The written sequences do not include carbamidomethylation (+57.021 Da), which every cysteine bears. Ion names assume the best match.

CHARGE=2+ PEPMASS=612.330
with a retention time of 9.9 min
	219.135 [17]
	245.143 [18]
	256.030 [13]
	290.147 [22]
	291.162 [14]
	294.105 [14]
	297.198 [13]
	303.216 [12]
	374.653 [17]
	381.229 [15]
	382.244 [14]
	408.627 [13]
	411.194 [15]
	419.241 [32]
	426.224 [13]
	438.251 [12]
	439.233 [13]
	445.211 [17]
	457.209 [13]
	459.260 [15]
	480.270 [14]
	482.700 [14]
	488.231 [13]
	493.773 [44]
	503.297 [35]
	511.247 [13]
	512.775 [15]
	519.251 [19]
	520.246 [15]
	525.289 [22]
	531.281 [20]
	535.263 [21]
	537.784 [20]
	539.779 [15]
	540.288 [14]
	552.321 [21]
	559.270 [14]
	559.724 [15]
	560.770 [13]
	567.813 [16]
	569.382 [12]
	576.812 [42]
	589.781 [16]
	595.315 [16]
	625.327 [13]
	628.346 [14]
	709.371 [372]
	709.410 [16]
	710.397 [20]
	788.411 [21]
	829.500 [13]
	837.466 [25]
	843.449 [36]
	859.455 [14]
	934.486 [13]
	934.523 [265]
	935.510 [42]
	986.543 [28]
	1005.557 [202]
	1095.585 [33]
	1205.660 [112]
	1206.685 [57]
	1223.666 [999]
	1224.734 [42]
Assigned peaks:
- 297.198: int. APK
- 381.229: y_3
- 419.241: y_8²⁺
- 438.251: y_4
- 525.289: y_5
- 567.813: y_11-H2O²⁺
- 576.812: y_11²⁺
- 709.371: y_7
- 837.466: y_8
- 843.449: b_9
- 934.523: y_9
- 1005.557: y_10
- 1223.666: p
Putative peptide: AFAPKPSSGPHK (99%)
PTMs: none | Molecular formula: C56H86N16O15 | Calculated mass: 1222.6459 Da | Intensity explained: 66% | Cleavages seen: 8 of 11 | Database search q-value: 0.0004 | Observed mass: 1222.645 Da | Specificity: one end was not made by the enzyme | Residues whose order the peaks leave open: P6-S7, P10-K12

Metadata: Organism: Arabidopsis thaliana. Sample details: material: seedlings; time: 10 days; extract: anti-GFP immunoprecipitation. enzyme=trypsin. MS2 spectra: CID, acquired on timsTOF Pro.